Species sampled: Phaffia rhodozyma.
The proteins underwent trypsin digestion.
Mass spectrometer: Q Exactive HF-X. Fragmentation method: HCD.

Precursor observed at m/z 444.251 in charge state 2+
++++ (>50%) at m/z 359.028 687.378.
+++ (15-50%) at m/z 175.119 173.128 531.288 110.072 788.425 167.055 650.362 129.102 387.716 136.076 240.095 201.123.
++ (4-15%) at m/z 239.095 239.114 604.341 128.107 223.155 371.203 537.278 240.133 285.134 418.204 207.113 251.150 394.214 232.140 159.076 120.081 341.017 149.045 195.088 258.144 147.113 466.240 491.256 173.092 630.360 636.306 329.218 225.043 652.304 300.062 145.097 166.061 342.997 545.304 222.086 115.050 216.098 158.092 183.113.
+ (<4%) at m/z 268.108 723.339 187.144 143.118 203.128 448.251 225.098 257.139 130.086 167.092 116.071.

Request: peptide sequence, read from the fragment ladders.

A neutral mass of 886.487 Da follows from the precursor at m/z 444.251 with charge 2+.

y series, C-terminal end first, starting from the mass of water plus a proton (19.018):
y1 175.119: +156.101 = R
y3 418.204: +243.085 = a gap that may be D + Q, or E + N, or G + W (this step gives no order)
y4 531.288: +113.084 = L/I
y5 630.360: +99.072 = V
y6 687.378: +57.018 = G
y7 788.425: +101.047 = T
Going from the last y ion to the whole peptide (MH+): 99.07 = V

For the b series, read from the N-terminus and start from a proton (1.007):
b2 201.123: +200.116 = a gap that may be L/I + S, or T + V (this step gives no order)
b3 258.144: +57.021 = G

These steps get as far as VTGVL[243.085 Da]R, leaving the gaps open. L stands for leucine or isoleucine, which have the same mass.

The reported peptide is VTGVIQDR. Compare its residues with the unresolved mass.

243.085 Da is QD, whose residues add up to 243.086.
Total: 886.487 Da calculated, 886.487 Da from the precursor.

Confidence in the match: high, 99%
Peak assignments: 175.12 [y1] | 418.20 [y3] | 531.29 [y4] | 630.36 [y5] | 687.38 [y6] | 788.43 [y7] | 201.12 [b2] | 258.14 [b3] | 158.09 [y1-NH3] | 257.14 [y4-H2O^2] | 183.11 [b2-H2O] | 240.13 [b3-H2O] | 173.13 [a2]